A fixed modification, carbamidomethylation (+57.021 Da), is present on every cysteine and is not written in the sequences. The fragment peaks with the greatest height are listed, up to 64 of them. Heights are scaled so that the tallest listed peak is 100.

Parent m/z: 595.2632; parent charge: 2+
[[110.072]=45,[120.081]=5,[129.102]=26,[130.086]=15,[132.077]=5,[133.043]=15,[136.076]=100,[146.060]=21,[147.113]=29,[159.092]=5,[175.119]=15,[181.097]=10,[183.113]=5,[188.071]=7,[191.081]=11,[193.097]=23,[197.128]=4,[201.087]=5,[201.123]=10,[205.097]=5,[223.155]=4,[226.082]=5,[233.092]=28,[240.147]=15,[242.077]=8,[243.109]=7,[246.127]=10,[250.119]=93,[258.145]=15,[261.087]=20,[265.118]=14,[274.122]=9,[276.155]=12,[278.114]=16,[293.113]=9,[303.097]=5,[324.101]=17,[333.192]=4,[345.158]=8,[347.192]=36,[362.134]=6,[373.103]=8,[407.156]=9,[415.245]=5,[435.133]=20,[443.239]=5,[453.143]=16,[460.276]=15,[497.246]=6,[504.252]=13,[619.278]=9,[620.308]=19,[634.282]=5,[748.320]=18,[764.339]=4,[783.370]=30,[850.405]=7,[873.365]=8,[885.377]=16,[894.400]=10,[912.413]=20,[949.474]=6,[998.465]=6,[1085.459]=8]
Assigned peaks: 147.11 -> y1 +K | 276.16 -> y2 +E | 347.19 -> y3 +A | 460.28 -> y4 +I | 620.31 -> y5 +C | 783.37 -> y6 +Y | 912.41 -> y7 +E | 278.11 -> b2 +NY | 407.16 -> b3 +E | 129.10 -> y1-H2O | 130.09 -> y1-NH3 | 258.15 -> y2-H2O | 894.40 -> y7-H2O | 261.09 -> b2-NH3 | 250.12 -> a2 | 201.09 -> AE internal | 246.13 -> CI-CO internal | 265.12 -> YE-CO internal | 274.12 -> CI internal | 293.11 -> YE internal | 324.10 -> YC internal | 345.16 -> CIA internal | 435.13 -> EYC-H2O internal | 453.14 -> EYC internal | 133.04 -> C(cam) immonium | 136.08 -> Y immonium
Putative IDs:
1. NYEYCIAEK (99%)
Modified residues: only the fixed ones; Molecular formula: C52H76N12O18S; Backbone bonds with an ion: 7 of 8; Precursor neutral mass: 1188.512 Da

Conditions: The study's record names Spodoptera frugiperda and Trichoplusia ni. Conditions of this sample: strain: Sf21; material: cells; extract: tryptic peptides, high pH reversed-phase prefractionated; method: MaxQuant Andromeda peak list, HCD FTMS. Proteolysis: trypsin. Processing: isotope clusters collapsed and converted to charge 1; other peaks left as measured.